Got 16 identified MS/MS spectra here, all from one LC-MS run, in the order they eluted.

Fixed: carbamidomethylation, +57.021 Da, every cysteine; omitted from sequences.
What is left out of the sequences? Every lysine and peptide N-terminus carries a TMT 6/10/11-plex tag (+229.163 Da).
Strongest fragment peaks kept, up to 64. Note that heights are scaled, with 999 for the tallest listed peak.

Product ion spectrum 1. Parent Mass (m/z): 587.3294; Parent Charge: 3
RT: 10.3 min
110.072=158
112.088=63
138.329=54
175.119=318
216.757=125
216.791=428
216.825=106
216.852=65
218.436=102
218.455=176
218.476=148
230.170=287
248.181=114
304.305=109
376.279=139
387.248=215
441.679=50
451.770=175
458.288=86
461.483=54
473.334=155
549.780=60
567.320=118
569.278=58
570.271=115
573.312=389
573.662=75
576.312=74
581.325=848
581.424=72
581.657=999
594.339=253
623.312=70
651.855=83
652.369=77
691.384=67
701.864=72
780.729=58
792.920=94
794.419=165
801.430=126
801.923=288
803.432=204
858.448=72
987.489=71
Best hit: VEDREEGSRPK, 98%
Backbone bonds with an ion: 6 of 10; Residues whose order the peaks leave open: V1-E2, R4-E5, G7-R9
Peaks accounted for: imm R-NH3 112.088, tag ion 230.170, y1 376.279, y5(2+) 387.248, y6(2+) 451.770, b2 458.288, y2 473.334, b3 573.312, prec-H2O(3+) 581.325, prec-NH3(3+) 581.657, y8(2+) 594.339, y9(2+) 651.855, b5 858.448, b6 987.489

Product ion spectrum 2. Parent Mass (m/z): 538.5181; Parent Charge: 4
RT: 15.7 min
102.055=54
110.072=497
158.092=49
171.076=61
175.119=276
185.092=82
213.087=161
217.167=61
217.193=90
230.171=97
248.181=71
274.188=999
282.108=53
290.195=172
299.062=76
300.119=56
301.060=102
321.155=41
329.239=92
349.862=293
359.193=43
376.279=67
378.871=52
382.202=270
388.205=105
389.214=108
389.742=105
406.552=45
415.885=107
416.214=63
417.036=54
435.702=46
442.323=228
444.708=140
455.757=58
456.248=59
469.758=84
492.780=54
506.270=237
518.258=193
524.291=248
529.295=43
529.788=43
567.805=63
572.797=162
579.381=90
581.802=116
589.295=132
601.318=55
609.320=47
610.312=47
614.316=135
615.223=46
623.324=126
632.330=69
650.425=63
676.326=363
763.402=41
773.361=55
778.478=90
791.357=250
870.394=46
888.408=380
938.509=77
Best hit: VLHAQCHSTPDSAEDVR, 99%
Backbone bonds with an ion: 16 of 16; Residues whose order the peaks leave open: none
Peaks accounted for: imm E 102.055, imm H 110.072, y1-NH3 158.092, y1 175.119, internal PD-CO 185.092, internal PD 213.087, tag ion 230.171, y2 274.188, internal PDS-H2O 282.108, b3(2+) 290.195, internal PDS 300.119, b1 329.239, b7(3+) 359.193, b8(3+) 388.205, y3 389.214, b5(2+) 389.742, y8-H2O(2+) 435.702, b2 442.323, y8(2+) 444.708, b6(2+) 469.758, y4 518.258, b8-H2O(2+) 572.797, b3 579.381, b8(2+) 581.802, y5 589.295, internal PDSAED 615.223, b9-H2O(2+) 623.324, b9(2+) 632.330, b4 650.425, y6 676.326, b5 778.478, y7 791.357, y8-H2O 870.394, y8 888.408, b6 938.509

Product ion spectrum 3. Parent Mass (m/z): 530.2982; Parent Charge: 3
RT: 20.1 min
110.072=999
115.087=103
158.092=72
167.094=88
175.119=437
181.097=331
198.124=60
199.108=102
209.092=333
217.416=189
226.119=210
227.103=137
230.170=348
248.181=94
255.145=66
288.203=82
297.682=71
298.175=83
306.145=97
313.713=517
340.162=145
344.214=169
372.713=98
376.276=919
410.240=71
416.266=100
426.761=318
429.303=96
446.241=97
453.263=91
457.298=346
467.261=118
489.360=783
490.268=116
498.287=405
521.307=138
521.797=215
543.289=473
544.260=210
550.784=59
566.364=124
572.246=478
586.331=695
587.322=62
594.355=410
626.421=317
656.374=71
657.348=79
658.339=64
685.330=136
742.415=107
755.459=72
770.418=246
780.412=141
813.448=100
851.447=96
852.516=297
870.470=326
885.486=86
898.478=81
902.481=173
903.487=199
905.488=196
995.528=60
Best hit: NIHPQNLPSSPR, 99%
Backbone bonds with an ion: 9 of 11; Residues whose order the peaks leave open: S9-P11
Peaks accounted for: imm H 110.072, y1-NH3 158.092, y1 175.119, tag ion 230.170, y2-NH3 255.145, b3(2+) 297.682, internal LPS 298.175, internal PQN 340.162, b1 344.214, b5(2+) 410.240, a2 429.303, y4 446.241, b2 457.298, b6(2+) 467.261, y5 543.289, a3 566.364, b3 594.355, y6 656.374, y7 770.418, y8 898.478, y9 995.528

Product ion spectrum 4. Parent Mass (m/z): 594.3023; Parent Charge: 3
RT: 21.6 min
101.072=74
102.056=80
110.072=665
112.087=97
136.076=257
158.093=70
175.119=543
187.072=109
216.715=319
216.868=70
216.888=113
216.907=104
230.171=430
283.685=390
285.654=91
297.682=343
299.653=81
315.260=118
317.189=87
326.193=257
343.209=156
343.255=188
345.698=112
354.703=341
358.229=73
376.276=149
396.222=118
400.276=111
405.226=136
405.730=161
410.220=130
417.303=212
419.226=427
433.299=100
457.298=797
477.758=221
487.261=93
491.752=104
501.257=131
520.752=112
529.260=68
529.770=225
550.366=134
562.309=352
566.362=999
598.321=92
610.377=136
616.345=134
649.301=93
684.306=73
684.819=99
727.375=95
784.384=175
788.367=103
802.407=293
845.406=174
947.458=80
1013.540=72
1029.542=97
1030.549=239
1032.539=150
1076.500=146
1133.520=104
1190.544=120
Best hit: ACHAGEGQMSFK, 90%
Backbone bonds with an ion: 4 of 11; Residues whose order the peaks leave open: A1-H3, A4-Q8, S10-F11
Peaks accounted for: imm Q 101.072, imm E 102.056, imm H 110.072, tag ion 230.171, b3(2+) 299.653, y1 376.276, b8(2+) 520.752, y3 610.377

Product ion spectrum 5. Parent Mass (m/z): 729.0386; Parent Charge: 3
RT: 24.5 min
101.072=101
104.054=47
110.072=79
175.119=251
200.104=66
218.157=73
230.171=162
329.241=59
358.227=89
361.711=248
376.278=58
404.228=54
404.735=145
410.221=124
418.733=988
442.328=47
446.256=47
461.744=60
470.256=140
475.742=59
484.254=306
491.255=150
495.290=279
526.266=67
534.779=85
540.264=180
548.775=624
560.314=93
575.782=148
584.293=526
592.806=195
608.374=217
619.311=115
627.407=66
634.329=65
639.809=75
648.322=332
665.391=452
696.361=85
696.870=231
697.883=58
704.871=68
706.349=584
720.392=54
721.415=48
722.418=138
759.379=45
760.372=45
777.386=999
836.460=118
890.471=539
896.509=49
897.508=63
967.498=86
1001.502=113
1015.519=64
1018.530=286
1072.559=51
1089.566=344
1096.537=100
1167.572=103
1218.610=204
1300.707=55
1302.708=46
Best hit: QHLNNMEAQLASQSTQR, 99%
Backbone bonds with an ion: 15 of 16; Residues whose order the peaks leave open: T15-Q16
Peaks accounted for: imm Q 101.072, imm M 104.054, imm H 110.072, y1 175.119, internal AQ 200.104, tag ion 230.171, b1 358.227, b4(2+) 361.711, y3 404.228, b5-NH3(2+) 410.221, b5(2+) 418.733, b6-NH3(2+) 475.742, b6(2+) 484.254, y4 491.255, b2 495.290, b7-NH3(2+) 540.264, b7(2+) 548.775, b8-NH3(2+) 575.782, b8(2+) 584.293, b3 608.374, y5 619.311, b9-NH3(2+) 639.809, b9(2+) 648.322, b10(2+) 704.871, y6 706.349, b4 722.418, y7-H2O 759.379, y7 777.386, b5 836.460, y8 890.471, b6 967.498, y9-NH3 1001.502, y9 1018.530, y10 1089.566, b7 1096.537, b8 1167.572, y11 1218.610

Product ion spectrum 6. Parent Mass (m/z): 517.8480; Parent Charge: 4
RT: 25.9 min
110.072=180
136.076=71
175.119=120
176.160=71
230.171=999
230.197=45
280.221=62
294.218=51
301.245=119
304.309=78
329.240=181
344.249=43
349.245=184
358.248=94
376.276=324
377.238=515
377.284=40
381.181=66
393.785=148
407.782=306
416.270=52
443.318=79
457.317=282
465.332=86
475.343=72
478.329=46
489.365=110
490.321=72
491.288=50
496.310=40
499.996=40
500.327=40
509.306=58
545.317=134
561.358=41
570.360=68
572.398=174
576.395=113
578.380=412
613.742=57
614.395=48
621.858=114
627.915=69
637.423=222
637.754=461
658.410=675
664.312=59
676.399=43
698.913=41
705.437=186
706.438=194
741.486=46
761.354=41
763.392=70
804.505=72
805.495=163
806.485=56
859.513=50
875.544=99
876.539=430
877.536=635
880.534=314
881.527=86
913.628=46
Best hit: KQVVPEKPVK, 99%
Backbone bonds with an ion: 8 of 9; Residues whose order the peaks leave open: P5-E6
Peaks accounted for: tag ion 230.171, b1(2+) 294.218, b2-H2O(2+) 349.245, b2(2+) 358.248, y1 376.276, b3(2+) 407.782, b4(2+) 457.317, y4(2+) 465.332, y2 475.343, b6-H2O(2+) 561.358, b6(2+) 570.360, y3 572.398, y6(2+) 578.380, y7(2+) 627.915, y9(2+) 741.486, b4 913.628

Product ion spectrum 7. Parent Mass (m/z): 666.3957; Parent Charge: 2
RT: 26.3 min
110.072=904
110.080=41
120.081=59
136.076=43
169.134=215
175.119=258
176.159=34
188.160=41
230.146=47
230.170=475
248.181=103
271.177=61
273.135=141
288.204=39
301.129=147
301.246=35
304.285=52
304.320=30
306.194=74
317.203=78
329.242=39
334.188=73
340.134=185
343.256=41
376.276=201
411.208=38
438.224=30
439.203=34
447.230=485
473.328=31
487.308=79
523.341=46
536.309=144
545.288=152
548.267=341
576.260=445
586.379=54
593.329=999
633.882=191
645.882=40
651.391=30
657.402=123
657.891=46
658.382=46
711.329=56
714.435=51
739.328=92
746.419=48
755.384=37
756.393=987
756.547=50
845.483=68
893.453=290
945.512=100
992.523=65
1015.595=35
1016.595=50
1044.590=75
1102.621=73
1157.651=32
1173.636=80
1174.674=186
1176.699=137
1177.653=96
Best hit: SGIVQSGSVIR, 90%
Backbone bonds with an ion: 7 of 10; Residues whose order the peaks leave open: G2-I3, S6-S8
Peaks accounted for: y1 175.119, tag ion 230.170, y2-NH3 271.177, y2 288.204, b1 317.203, b3 487.308, b4 586.379, prec-H2O(2+) 657.402, prec-NH3(2+) 657.891, b5 714.435, y7 746.419, y8 845.483, b8 945.512, y10 1015.595, a9 1016.595, b9 1044.590

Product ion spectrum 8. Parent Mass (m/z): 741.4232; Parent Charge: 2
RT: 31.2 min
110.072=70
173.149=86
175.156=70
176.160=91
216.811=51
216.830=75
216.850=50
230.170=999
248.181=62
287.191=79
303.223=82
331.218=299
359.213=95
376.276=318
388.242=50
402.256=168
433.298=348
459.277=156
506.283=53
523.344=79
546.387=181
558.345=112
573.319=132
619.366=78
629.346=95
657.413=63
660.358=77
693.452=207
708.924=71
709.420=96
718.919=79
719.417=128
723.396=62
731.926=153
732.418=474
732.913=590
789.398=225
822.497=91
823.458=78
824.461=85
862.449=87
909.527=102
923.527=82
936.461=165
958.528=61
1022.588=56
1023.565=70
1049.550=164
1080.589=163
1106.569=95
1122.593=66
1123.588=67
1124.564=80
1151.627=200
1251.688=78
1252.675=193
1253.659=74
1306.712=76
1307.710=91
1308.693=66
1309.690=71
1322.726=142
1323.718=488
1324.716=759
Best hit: TAGNSEFLGK, 99%
Backbone bonds with an ion: 9 of 9; Residues whose order the peaks leave open: none
Peaks accounted for: tag ion 230.170, a1 303.223, b1 331.218, y1 376.276, b2 402.256, y2 433.298, b3 459.277, y3 546.387, b4 573.319, b5 660.358, y4 693.452, prec-H2O(2+) 732.418, prec-NH3(2+) 732.913, b6 789.398, y5 822.497, y6 909.527, b7 936.461, y7 1023.565, b8 1049.550, y8 1080.589, b9 1106.569, y9 1151.627

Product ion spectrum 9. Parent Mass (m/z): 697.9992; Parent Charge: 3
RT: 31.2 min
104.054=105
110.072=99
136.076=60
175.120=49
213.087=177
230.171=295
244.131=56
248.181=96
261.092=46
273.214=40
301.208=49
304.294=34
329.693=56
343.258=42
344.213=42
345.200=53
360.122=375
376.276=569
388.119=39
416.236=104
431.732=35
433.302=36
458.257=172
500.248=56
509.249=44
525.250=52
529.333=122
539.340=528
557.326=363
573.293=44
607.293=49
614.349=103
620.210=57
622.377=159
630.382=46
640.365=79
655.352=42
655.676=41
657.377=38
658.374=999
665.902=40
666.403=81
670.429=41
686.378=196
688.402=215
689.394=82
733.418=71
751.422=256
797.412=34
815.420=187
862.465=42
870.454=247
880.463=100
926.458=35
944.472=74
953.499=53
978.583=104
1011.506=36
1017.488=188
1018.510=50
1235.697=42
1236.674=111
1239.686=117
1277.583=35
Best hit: NNVTPDM(ox)MEEM(ox)YK, 99%
Backbone bonds with an ion: 10 of 12; Residues whose order the peaks leave open: P5-D6, M8-E9
Peaks accounted for: imm M 104.054, imm Y 136.076, internal PD 213.087, tag ion 230.171, internal ME 261.092, b1 344.213, internal PDM(ox) 360.122, y1 376.276, b2 458.257, a3 529.333, y2 539.340, b3 557.326, internal PDM(ox)ME 620.210, y3-CH4SO 622.377, a4 630.382, b4-H2O 640.365, b4 658.374, y3 686.378, y4-CH4SO 751.422, y4-H2O 797.412, y4 815.420, b6 870.454, y5-CH4SO 880.463, y5-H2O 926.458, y6-CH4SO 1011.506, b7 1017.488, b9 1277.583

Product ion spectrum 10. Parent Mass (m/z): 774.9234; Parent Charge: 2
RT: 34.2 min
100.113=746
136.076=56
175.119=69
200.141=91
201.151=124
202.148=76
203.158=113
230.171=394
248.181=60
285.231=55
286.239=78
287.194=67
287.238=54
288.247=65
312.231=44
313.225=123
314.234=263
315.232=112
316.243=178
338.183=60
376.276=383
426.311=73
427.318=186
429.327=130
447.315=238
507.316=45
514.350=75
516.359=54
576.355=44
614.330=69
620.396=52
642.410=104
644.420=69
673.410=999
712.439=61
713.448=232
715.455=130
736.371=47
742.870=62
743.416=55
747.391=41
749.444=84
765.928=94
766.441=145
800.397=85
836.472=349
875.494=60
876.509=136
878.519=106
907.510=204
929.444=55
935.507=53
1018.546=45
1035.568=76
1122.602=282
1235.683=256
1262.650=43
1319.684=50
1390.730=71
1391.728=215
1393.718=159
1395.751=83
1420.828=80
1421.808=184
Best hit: GPTEADELMK, 90%
Backbone bonds with an ion: 6 of 9; Residues whose order the peaks leave open: P2-E4, A5-D6
Peaks accounted for: tag ion 230.171, b1 287.194, y1 376.276, y2 507.316, b4 614.330, y3 620.396, y4 749.444, b6 800.397, b7 929.444, y6 935.507, y9 1262.650

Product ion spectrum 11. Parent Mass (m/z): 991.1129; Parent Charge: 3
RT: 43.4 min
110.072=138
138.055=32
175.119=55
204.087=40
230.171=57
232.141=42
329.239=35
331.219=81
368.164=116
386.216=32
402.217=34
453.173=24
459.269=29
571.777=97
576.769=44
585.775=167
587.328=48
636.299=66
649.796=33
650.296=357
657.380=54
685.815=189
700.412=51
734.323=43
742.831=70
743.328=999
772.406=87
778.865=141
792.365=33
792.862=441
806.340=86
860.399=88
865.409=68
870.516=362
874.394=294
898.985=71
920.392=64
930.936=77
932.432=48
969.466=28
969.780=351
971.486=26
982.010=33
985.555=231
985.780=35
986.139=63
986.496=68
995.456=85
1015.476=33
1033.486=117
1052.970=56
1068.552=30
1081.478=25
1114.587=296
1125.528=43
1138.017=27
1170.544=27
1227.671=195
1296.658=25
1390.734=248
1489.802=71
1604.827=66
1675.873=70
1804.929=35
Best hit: GDVAGGLAM(ox)DIDNCSVMAVDCEDRR, 90%
Backbone bonds with an ion: 6 of 24; Residues whose order the peaks leave open: G1-D2, V3-D10, I11-D12, N13-D20, C21-D23
Peaks accounted for: y1 175.119, tag ion 230.171, y2 331.219, y5(2+) 368.164, b2 402.217, y13(2+) 806.340, y15(2+) 920.392, prec-CH4SO(3+) 969.780, b10-CH4SO 1068.552, b12-CH4SO 1296.658

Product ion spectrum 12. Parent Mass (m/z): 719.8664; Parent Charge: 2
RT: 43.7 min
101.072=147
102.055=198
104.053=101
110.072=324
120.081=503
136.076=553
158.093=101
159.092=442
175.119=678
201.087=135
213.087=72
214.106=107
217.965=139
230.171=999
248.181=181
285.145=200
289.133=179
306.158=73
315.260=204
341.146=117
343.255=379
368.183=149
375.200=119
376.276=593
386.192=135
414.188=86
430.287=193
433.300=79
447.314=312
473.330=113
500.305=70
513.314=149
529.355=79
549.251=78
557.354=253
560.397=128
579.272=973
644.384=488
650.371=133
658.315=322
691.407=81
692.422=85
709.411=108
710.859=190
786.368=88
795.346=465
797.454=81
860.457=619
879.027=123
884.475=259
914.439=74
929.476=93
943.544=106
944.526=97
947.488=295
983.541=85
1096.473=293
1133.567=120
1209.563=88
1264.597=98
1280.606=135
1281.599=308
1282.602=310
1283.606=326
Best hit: LSVDTDSWMR, 99%
Backbone bonds with an ion: 8 of 9; Residues whose order the peaks leave open: T5-D6
Peaks accounted for: imm M 104.053, y1-NH3 158.093, imm W 159.092, y1 175.119, tag ion 230.171, y2-NH3 289.133, y2 306.158, a1 315.260, b1 343.255, b2 430.287, b3 529.355, y4 579.272, b4 644.384, prec-H2O(2+) 710.859, y6 795.346, b6 860.457, b7-H2O 929.476, b7 947.488, y9 1096.473, b8 1133.567, b9 1264.597
Looks chimeric with: SLGYAYVNFQQPADAER [z=3] - y3 375.200, b4 650.371, y6 658.315, b6 884.475, y8 914.439, b7 983.541

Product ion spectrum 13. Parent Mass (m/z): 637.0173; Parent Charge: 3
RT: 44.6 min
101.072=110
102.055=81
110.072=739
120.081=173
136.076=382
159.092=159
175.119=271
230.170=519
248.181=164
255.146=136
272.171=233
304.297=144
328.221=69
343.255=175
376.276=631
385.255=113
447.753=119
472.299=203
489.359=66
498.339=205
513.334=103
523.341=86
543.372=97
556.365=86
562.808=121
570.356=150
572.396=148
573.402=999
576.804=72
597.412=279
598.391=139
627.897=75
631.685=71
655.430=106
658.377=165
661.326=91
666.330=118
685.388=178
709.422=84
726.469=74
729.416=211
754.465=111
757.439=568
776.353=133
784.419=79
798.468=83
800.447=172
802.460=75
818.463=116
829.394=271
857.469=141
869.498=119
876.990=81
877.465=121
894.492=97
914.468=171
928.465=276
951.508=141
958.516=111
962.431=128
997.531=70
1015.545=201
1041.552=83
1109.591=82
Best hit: LEWAAGTGHCVLLPR, 99%
Backbone bonds with an ion: 14 of 14; Residues whose order the peaks leave open: none
Peaks accounted for: imm E 102.055, imm H 110.072, imm W 159.092, y1 175.119, tag ion 230.170, y2-NH3 255.146, y2 272.171, b1 343.255, y3 385.255, y7(2+) 447.753, b2 472.299, y4 498.339, b9(2+) 576.804, y5 597.412, b3 658.377, b4 729.416, y6 757.439, b5 800.447, b6 857.469, y7-NH3 877.465, y7 894.492, y8 951.508, b7 958.516, b8-H2O 997.531, b8 1015.545, y10 1109.591

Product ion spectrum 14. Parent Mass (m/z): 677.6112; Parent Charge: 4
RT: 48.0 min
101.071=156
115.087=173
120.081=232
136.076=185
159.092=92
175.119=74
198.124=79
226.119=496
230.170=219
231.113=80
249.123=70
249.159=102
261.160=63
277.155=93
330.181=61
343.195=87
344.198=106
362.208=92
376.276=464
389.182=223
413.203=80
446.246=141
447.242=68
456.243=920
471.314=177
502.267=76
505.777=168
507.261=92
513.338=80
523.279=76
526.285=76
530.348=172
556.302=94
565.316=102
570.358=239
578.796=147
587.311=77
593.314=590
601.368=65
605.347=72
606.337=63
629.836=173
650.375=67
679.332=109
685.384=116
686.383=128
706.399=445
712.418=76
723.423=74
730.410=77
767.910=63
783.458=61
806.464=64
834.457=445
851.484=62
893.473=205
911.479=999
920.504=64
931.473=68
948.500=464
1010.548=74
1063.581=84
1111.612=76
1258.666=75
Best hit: DTFLQNPQYIFTVPEDGHK, 99%
Backbone bonds with an ion: 15 of 18; Residues whose order the peaks leave open: D1-T2, P7-Q8, P14-E15
Peaks accounted for: imm Q 101.071, imm F 120.081, imm Y 136.076, internal PQ-CO 198.124, internal PQ 226.119, tag ion 230.170, internal TF-H2O 231.113, internal TF 249.123, internal YI-CO 249.159, internal FL 261.160, internal YI 277.155, y4(2+) 343.195, internal TFL-H2O 344.198, internal TFL 362.208, y1 376.276, internal PQY 389.182, b2 446.246, y6-H2O(2+) 447.242, y6(2+) 456.243, internal PQYI 502.267, y7(2+) 505.777, y2 513.338, y8(2+) 556.302, a3 565.316, y3 570.358, y13(3+) 587.311, b3 593.314, y9(2+) 629.836, y4 685.384, y10(2+) 686.383, b4 706.399, y11(2+) 767.910, a5 806.464, b5 834.457, y6-H2O 893.473, y6 911.479, a6 920.504, b6-NH3 931.473, b6 948.500, y7 1010.548, y9 1258.666

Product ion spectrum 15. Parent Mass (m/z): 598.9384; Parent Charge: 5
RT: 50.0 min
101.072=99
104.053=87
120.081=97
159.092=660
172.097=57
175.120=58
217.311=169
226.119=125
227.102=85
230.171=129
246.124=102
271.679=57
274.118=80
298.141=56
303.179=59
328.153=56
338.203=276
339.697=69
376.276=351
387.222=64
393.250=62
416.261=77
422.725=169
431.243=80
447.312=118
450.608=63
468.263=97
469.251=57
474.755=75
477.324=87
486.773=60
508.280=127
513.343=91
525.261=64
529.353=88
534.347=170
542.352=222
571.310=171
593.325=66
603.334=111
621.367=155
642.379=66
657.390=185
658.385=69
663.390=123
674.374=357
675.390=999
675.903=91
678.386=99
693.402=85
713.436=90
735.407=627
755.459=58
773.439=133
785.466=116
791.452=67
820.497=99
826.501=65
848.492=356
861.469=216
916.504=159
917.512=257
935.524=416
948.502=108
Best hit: FPEAVQAAGLTPETPAEILALEHK, 90%
Backbone bonds with an ion: 10 of 23; Residues whose order the peaks leave open: F1-E3, Q6-L10, T11-T14, P15-L19
Peaks accounted for: imm Q 101.072, imm F 120.081, tag ion 230.171, internal PEA 298.141, internal TPE 328.153, y1 376.276, y10(3+) 450.608, y2 513.343, y14(3+) 593.325, b3 603.334, y3 642.379, b4 674.374, y4 755.459, b5 773.439, y5 826.501

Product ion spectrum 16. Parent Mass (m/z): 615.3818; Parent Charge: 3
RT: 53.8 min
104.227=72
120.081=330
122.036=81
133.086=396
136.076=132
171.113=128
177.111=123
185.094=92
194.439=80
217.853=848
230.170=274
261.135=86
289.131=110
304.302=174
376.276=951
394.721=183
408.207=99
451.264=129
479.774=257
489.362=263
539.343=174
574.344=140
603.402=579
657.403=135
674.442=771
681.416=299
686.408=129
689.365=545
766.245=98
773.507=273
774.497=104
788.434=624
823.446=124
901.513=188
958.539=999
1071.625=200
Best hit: GSSIDVLGIVANLK, 99%
Backbone bonds with an ion: 10 of 13; Residues whose order the peaks leave open: G1-I4
Peaks accounted for: internal LG 171.113, tag ion 230.170, y1 376.276, y2 489.362, b4 574.344, y3 603.402, y4 674.442, b5 689.365, y5 773.507, b6 788.434, b7 901.513, b8 958.539, b9 1071.625

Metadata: The sample material stems from Rattus norvegicus. Sample details: material: adenohypophysis; multiplexed conditions: negative control and GnRH (gonadorelin) treated. Enzymatic digestion was performed using trypsin. The mass spectrometer used was Q Exactive HF, with HCD as the fragmentation method.